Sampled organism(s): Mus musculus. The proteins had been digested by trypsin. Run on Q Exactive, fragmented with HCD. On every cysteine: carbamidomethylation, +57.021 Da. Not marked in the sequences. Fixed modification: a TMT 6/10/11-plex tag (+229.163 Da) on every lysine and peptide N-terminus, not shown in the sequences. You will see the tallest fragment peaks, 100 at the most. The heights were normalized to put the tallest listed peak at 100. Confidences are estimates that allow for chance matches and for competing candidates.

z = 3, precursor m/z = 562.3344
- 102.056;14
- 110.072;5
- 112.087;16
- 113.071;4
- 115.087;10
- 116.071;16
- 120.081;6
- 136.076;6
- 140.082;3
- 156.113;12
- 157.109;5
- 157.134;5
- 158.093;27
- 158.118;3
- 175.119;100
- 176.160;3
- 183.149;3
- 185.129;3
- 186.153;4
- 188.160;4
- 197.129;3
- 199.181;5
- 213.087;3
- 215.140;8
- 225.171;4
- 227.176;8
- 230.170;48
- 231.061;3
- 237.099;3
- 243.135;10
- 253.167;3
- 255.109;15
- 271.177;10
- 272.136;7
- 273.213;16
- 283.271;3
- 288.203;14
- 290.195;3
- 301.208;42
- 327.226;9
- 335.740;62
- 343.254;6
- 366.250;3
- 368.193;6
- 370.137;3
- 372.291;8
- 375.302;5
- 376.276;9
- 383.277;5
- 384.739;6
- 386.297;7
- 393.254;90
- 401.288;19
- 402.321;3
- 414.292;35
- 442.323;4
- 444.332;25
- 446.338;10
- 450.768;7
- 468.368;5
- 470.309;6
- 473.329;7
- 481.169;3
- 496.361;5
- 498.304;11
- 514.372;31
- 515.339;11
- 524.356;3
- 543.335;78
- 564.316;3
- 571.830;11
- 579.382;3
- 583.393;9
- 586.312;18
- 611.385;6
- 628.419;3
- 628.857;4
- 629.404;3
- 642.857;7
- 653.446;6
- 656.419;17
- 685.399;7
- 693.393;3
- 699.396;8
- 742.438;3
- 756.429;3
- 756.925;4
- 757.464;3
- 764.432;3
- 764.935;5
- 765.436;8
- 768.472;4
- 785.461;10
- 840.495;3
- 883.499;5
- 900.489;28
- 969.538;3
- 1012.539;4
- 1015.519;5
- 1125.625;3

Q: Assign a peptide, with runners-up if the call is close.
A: ALELEN(deam)DRLLLR
Reliability: 0.99

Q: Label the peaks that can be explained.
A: 175.119 is y1 | 288.203 is y2 | 401.288 is y3 | 514.372 is y4 | 335.740 is y5²⁺ | 393.254 is y6²⁺ | 450.768 is y7²⁺ | 571.830 is y9²⁺ | 301.208 is b1 | 414.292 is b2 | 543.335 is b3 | 656.419 is b4 | 785.461 is b5 | 900.489 is b6 | 1015.519 is b7 | 586.312 is b8²⁺ | 642.857 is b9²⁺ | 699.396 is b10²⁺ | 157.109 is y1-H2O | 158.093 is y1-NH3 | 271.177 is y2-NH3 | 383.277 is y3-H2O | 496.361 is y4-H2O | 653.446 is y5-NH3 | 327.226 is y5-NH3²⁺ | 768.472 is y6-NH3 | 384.739 is y6-NH3²⁺ | 883.499 is y7-NH3 | 1012.539 is y8-NH3 | 1125.625 is y9-NH3 | 273.213 is a1 | 386.297 is a2 | 515.339 is a3 | 757.464 is a5 | 199.181 is int LL-CO | 215.140 is int LE-CO | 227.176 is int LL | 231.061 is int N(deam)D | 243.135 is int LE | 272.136 is int DR | 498.304 is int DRLL | 102.056 is imm E | 112.087 is imm R-NH3 | 230.170 is intact tag

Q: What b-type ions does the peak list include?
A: b1, b2, b3, b4, b5, b6, b7, b8, b9 and b10.

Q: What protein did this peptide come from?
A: Lamin-B2 (Lmnb2, P21619), residues 44 to 55.

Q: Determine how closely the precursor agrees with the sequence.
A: Calc. m/z 562.3314, error +5.4 ppm.